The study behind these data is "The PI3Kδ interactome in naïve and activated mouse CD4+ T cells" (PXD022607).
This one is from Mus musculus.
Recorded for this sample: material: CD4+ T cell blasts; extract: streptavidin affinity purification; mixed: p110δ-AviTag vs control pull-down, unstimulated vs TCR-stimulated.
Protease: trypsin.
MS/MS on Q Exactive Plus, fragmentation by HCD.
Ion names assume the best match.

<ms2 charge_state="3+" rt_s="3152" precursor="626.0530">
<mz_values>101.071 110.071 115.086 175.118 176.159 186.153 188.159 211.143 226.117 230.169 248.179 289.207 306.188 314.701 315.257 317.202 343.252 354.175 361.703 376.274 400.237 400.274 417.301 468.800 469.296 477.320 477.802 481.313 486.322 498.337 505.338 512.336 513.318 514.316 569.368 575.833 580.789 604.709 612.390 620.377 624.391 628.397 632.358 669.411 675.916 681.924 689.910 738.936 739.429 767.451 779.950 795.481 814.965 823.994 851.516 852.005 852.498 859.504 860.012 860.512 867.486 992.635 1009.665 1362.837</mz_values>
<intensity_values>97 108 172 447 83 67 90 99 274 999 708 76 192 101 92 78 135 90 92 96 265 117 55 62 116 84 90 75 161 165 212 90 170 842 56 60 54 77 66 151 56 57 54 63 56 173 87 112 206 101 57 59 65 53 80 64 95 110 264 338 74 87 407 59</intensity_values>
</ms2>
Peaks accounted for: 175.118 is y1 | 498.337 is y4 | 1009.665 is y7 | 505.338 is y7++ | 569.368 is y8++ | 1362.837 is y10 | 681.924 is y10++ | 738.936 is y11++ | 767.451 is y12++ | 343.252 is b1 | 400.274 is b2 | 514.316 is b3 | 739.429 is b5 | 867.486 is b6 | 689.910 is b9++ | 851.516 is b12++ | 481.313 is y4-NH3 | 992.635 is y7-NH3 | 315.257 is a1 | 486.322 is a3 | 620.377 is p-NH3+++ | 354.175 is int PQQ | 512.336 is int PGK[+229.1629] | 101.071 is immonium Q | 230.169 is whole tag
Top hit: [+229.1629]-LGNPQQPGK[+229.1629]PLIR
P(correct): 99%
Modified residues: a TMT 6/10/11-plex tag on the N-terminus and a TMT 6/10/11-plex tag on K9
Chemical formula: C79[13C]8H148N22[15N]2O21
Precursor mass error: -4.7 ppm
Matched intensity: 52%
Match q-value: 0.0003
From protein: Double-strand break repair protein MRE11 (Mre11, Q61216)
Organism: Mus musculus
Precursor neutral mass: 1875.137 Da
Residues the ladder does not order: P4-Q5, P7-K9, P10-I12